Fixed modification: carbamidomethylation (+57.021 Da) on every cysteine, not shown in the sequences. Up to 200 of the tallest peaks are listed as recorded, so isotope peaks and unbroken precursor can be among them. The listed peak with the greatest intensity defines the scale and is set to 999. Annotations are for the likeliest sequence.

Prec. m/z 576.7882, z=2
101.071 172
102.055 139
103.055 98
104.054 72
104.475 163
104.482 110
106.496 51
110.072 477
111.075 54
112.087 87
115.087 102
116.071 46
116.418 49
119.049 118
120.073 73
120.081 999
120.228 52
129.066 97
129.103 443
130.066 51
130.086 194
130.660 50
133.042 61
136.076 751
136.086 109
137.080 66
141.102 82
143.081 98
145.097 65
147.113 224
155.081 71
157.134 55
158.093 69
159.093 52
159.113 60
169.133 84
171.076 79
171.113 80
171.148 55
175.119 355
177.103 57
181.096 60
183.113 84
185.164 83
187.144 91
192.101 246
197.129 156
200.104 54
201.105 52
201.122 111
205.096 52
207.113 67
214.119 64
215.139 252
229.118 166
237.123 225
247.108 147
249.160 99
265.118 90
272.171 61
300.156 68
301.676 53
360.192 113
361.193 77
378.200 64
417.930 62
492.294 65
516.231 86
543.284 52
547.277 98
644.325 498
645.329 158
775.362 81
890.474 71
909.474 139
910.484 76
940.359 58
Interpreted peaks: 104.054 = immonium M; 129.103 = y1-H2O; 130.086 = y1-NH3; 136.076 = immonium Y; 137.080 = immonium Y M+1; 147.113 = y1; 237.123 = a2; 247.108 = b2-H2O; 265.118 = b2; 360.192 = b3-H2O; 378.200 = b3; 547.277 = y5; 644.325 = y6; 645.329 = y6 M+1; 775.362 = y7
Peptide candidates:
- YTIMPPTSDK, 90%
Mass error: +7.4 ppm; Share of listed intensity explained: 32%; Bonds covered: 5 of 9; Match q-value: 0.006; Protein: Fe2+ transport protein (L490_3413, A0ABR4RE91); Location: 131-140; Species: Bordetella bronchiseptica; Residues whose order the peaks leave open: Y1-T2, P6-D9

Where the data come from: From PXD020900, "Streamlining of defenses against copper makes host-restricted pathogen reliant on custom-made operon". The sample is from Bordetella bronchiseptica. Sample details: material: cells; medium: Stainer-Scholte medium. Proteins were proteolysed with trypsin. The instrument in this experiment was Q Exactive.